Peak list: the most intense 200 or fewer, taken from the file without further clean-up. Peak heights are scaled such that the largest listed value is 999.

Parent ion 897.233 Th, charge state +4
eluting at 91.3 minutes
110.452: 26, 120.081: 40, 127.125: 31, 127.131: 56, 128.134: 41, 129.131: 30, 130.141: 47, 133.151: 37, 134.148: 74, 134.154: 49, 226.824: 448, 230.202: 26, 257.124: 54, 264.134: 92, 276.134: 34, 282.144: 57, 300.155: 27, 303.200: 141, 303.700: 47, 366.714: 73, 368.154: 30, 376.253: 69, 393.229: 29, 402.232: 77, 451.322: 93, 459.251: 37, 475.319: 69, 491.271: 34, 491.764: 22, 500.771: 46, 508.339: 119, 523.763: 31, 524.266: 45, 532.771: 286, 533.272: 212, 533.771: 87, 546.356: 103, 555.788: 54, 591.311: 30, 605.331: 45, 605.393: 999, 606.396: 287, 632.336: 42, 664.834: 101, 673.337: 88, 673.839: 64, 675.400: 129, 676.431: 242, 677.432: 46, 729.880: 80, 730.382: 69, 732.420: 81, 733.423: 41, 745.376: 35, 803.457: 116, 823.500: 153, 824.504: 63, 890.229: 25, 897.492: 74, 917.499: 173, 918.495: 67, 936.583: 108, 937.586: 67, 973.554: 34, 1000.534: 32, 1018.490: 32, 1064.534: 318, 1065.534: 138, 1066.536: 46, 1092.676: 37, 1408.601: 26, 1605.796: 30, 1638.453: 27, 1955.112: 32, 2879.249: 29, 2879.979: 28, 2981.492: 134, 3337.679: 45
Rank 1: [+304.2071]-AVAEGANM[+15.9949]PTTIEATELFQQAGVLFAPGK[+304.2071] (very high, 99%)
Modified residues: a TMTpro tag on the N-terminus, oxidation on M8 and a TMTpro tag on K29
Neutral mass: 3584.903 Da
Order taken from the database: P9-E13, A14-A21, G22-V23
Peak identities:
* 120.081 = immonium F
* 127.125 = reporter ion
* 127.131 = reporter ion
* 128.134 = reporter ion
* 129.131 = reporter ion
* 130.141 = reporter ion
* 133.151 = reporter ion
* 134.148 = reporter ion
* 134.154 = reporter ion
* 257.124 = internal-QQ
* 276.134 = internal-FQ
* 282.144 = internal-VAE-H2O
* 300.155 = internal-VAE
* 303.200 = y(3)²⁺
* 303.700 = y(3)²⁺ isotope
* 376.253 = b(1)
* 451.322 = y(1)
* 475.319 = b(2)
* 508.339 = y(2)
* 546.356 = b(3)
* 605.393 = y(3)
* 606.396 = y(3) isotope
* 675.400 = b(4)
* 676.431 = y(4)
* 677.432 = y(4) isotope
* 732.420 = b(5)
* 733.423 = b(5) isotope
* 803.457 = b(6)
* 823.500 = y(5)
* 824.504 = y(5) isotope
* 917.499 = b(7)
* 918.495 = b(7) isotope
* 936.583 = y(6)
* 937.586 = y(6) isotope
* 1000.534 = b(8)-CH4SO
* 1064.534 = b(8)
* 1065.534 = b(8) isotope
* 1066.536 = b(8) 2nd isotope
* 1092.676 = y(8)
* 1605.796 = b(13)

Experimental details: Proteins were cut into peptides with trypsin. Source instrument: Orbitrap Fusion Lumos.